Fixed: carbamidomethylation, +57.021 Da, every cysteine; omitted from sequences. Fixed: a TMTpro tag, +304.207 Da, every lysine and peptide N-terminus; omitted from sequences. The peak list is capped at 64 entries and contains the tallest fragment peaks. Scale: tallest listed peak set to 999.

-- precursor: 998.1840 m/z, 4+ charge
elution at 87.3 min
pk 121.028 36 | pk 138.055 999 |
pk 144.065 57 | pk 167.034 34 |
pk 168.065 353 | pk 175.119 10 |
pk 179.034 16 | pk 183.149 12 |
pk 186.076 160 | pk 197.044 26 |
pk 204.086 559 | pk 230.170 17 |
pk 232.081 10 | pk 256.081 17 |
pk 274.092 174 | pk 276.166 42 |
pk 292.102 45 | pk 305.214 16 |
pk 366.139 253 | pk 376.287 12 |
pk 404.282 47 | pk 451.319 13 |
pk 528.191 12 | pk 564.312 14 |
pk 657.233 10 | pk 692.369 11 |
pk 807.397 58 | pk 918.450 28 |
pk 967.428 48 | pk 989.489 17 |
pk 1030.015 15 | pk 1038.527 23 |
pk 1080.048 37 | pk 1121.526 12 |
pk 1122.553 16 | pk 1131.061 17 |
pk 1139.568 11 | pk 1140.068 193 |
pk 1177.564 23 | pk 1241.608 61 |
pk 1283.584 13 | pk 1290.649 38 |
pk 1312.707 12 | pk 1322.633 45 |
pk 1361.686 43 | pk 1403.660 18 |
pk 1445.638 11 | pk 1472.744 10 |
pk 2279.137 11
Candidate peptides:
1) VCQDCPLLAPLN(+1913.68)DTR 0.90
Modified residues: an N-glycan of composition HexNAc4Hex5NeuAc1 on N12
Calculated mass: 3988.7235 Da
Mass error: -4.2 ppm
Intensity explained: 90%
Organism: Homo sapiens
Residues whose order the peaks leave open: P6-L7, P10-D13
Assignments: 138.055 -> HexNAc fragment oxonium, 144.065 -> HexNAc fragment oxonium, 168.065 -> HexNAc-2H2O oxonium, 175.119 -> y1, 186.076 -> HexNAc-H2O oxonium, 204.086 -> HexNAc oxonium, 274.092 -> NeuAc-H2O oxonium, 276.166 -> y2, 292.102 -> NeuAc oxonium, 305.214 -> tag ion, 366.139 -> HexHexNAc oxonium, 376.287 -> a1, 404.282 -> b1, 528.191 -> Hex2HexNAc oxonium, 564.312 -> b2, 657.233 -> HexHexNAcNeuAc oxonium, 692.369 -> b3, 807.397 -> b4, 967.428 -> b5, 1038.527 -> Y0 2+, 1140.068 -> Y1 2+, 1177.564 -> b7, 1241.608 -> Y2 2+, 1290.649 -> b8, 1322.633 -> Y3 2+, 1361.686 -> b9, 1403.660 -> Y4 2+, 2279.137 -> Y1

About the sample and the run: The sample material stems from Homo sapiens. Proteins were subjected to digestion with trypsin. The fragmentation method was HCD, and the measurements were made on Orbitrap Exploris 480.